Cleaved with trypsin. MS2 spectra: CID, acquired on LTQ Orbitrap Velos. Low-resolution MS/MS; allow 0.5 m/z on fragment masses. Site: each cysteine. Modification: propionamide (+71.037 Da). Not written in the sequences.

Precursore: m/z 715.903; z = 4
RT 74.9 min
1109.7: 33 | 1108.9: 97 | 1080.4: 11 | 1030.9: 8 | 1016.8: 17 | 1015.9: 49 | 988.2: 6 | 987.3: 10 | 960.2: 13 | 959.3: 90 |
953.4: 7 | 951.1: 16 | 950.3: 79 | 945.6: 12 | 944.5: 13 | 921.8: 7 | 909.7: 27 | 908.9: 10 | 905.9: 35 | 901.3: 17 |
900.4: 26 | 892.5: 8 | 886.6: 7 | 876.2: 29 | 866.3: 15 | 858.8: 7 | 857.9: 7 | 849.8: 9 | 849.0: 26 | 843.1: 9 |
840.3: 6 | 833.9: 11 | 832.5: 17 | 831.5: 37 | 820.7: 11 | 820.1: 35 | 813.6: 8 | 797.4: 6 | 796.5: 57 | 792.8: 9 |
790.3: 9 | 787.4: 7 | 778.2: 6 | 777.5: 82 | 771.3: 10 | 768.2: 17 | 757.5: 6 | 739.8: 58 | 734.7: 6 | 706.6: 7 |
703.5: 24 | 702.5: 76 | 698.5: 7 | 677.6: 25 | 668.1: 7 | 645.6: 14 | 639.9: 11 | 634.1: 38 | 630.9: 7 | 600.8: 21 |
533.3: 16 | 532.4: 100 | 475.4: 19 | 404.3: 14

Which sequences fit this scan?
1. VSGVTPPRPLTHDLLFSVIEGLGASVAK: 0.99

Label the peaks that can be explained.
y4: 404.3
y5: 475.4
y6: 532.4
y7: 645.6
y8: 702.5
y9: 831.5
y10: 944.5
y24^3: 840.3
y26^3: 892.5
b15^2: 792.8
b16^2: 866.3
b17^2: 909.7
b18^2: 959.3
b19^2: 1015.9
b19^3: 677.6
b20^2: 1080.4
b21^2: 1108.9
b21^3: 739.8
b23^3: 796.5
b24^3: 820.1
b25^3: 849.0
b27^3: 905.9
y9-H2O: 813.6
b18-H2O^2: 950.3
b22^3 or b8-NH3: 777.5
y6 isotope: 533.3
y8 isotope: 703.5
y9 isotope: 832.5

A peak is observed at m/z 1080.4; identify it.
Assignment for m/z 1080.4: b20^2, i.e. the first 20 residues (VSGVTPPRPLTHDLLFSVIE), charge 2+.

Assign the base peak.
Peak m/z 532.4 -> y6: the last 6 residues (GASVAK), charge 1+.

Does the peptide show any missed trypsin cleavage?
No.

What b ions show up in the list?
b15, b16, b17, b18, b19, b20, b21, b23, b24, b25 and b27.